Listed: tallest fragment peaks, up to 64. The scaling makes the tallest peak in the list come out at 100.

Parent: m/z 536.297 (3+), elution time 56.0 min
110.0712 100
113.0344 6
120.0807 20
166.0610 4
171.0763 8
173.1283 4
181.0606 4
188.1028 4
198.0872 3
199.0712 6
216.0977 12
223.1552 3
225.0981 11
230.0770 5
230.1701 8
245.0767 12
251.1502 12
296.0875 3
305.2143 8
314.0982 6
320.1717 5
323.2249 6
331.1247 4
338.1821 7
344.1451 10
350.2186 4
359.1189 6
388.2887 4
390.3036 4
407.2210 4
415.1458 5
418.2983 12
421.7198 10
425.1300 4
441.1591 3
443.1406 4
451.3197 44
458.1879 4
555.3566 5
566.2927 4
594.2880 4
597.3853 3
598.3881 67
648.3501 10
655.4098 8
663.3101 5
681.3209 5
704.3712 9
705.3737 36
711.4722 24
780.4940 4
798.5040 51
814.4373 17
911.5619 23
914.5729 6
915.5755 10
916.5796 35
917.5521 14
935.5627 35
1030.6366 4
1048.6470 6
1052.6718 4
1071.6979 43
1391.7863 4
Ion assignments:
| m/z | ion |
|---|---|
| 451.3197 | y1 |
| 598.3881 | y2 |
| 711.4722 | y3 |
| 798.5040 | y4 |
| 935.5627 | y5 |
| 1048.6470 | y6 |
| 1391.7863 | y9 |
| 216.0977 | b2 |
| 331.1247 | b3 |
| 780.4940 | y4-H2O |
| 917.5521 | y5-H2O |
| 1030.6366 | y6-H2O |
| 198.0872 | b2-H2O |
| 199.0712 | b2-NH3 |
| 314.0982 | b3-NH3 |
| 443.1406 | b4-NH3 |
| 188.1028 | a2 |
| 223.1552 | int(IH-CO) |
| 225.0981 | int(HS) |
| 230.0770 | int(ND) |
| 245.0767 | int(DE) |
| 251.1502 | int(IH) |
| 320.1717 | int(IHS-H2O) |
| 338.1821 | int(IHS) |
| 344.1451 | int(DEV) |
| 350.2186 | int(VIH) |
| 359.1189 | int(NDE) |
| 458.1879 | int(NDEV) |
| 110.0712 | immonium H |
| 120.0807 | immonium F |
| 305.2143 | whole tag |
Putative peptide: TNDEVIHSIFK(+304.21)
P(correct): 99%
Modifications: a TMTpro tag on K11; Chemical formula: C66[13C]7H116N16[15N]2O22; Theoretical neutral mass: 1605.8687 Da; Explained intensity: 61%; Cleavages seen: 8 of 10; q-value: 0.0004; Measured neutral mass: 1605.869 Da; Stretches of unproven order: T1-N2, E4-V5

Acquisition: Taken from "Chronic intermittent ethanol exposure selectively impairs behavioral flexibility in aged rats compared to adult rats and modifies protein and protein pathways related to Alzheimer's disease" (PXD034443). The sample material stems from Rattus norvegicus. The sample: material: hippocampus; time: young adult (8 weeks old at start); tmt mix: ethanol gavage and water gavage rats; fraction: 21. The sample was digested using trypsin. Instrument | Q Exactive HF.